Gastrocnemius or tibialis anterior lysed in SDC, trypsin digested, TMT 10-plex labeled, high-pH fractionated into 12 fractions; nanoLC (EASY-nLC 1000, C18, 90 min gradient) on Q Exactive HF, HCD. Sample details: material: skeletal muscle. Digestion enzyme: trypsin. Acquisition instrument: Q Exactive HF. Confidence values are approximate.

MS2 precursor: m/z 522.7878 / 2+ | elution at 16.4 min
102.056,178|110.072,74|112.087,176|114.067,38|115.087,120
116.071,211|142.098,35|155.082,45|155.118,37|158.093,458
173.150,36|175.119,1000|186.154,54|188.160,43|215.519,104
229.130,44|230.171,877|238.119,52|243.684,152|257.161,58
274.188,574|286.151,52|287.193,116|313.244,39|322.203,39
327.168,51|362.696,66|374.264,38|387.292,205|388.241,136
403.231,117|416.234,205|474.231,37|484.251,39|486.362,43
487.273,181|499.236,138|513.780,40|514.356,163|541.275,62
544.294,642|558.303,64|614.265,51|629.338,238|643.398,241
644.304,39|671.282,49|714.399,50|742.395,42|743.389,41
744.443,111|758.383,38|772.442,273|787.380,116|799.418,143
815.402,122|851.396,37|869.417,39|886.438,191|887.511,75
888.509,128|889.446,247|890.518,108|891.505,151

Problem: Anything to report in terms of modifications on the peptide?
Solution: Yes. What should be reported: a TMT 6/10/11-plex tag on the N-terminus.

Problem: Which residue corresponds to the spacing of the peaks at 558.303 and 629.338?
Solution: Observed difference: 71.035. Matching residue: alanine (A). Residue mass: 71.037.

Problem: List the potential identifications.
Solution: (tmt)-GEAGPTGAR
Est. probability: 0.99

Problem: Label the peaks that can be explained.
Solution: 102.056 [imm. E], 112.087 [imm. R-NH3], 158.093 [y1-NH3], 175.119 [y1], 229.130 [y2-NH3], 230.171 [tag ion], 286.151 [y3-NH3], 287.193 [b1], 327.168 [int. AGPT], 388.241 [a2], 416.234 [b2], 484.251 [y5-NH3], 487.273 [b3], 513.780 [precursor-H2O(2+)], 541.275 [y6-NH3], 544.294 [b4], 558.303 [y6], 629.338 [y7], 714.399 [a6], 742.395 [b6], 758.383 [y8], 799.418 [b7]